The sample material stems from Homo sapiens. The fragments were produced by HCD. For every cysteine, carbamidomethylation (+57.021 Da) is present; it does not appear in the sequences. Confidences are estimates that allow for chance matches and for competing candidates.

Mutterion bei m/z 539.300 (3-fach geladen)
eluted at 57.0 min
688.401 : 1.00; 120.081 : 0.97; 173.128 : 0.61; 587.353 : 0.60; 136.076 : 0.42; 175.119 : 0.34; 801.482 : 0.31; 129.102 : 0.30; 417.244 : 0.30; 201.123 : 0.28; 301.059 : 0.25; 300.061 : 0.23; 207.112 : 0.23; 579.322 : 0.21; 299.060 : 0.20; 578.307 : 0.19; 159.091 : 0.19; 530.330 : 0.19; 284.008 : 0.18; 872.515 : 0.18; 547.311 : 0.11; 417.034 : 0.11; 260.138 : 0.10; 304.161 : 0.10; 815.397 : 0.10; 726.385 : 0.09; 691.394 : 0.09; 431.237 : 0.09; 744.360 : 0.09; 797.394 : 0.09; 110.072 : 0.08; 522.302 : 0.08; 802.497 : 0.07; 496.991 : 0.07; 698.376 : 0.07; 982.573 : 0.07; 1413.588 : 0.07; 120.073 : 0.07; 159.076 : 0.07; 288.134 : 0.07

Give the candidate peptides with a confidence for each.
{"SLTWQQALTGLLER": "99%"}

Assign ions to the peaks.
| m/z | ion |
|---|---|
| 175.12 | y1 +R |
| 304.16 | y2 +E |
| 417.24 | y3 +L |
| 530.33 | y4 +L |
| 587.35 | y5 +G |
| 688.40 | y6 +T |
| 801.48 | y7 +L |
| 872.52 | y8 +A |
| 201.12 | b2 +SL |
| 744.36 | b6 |
| 815.40 | b7 +A |
| 982.57 | y9-H2O |
| 797.39 | b7-H2O |
| 173.13 | a2 |
| 159.08 | internal-TG |
| 260.14 | internal-TW-CO |
| 288.13 | internal-TW |
| 159.09 | immonium W |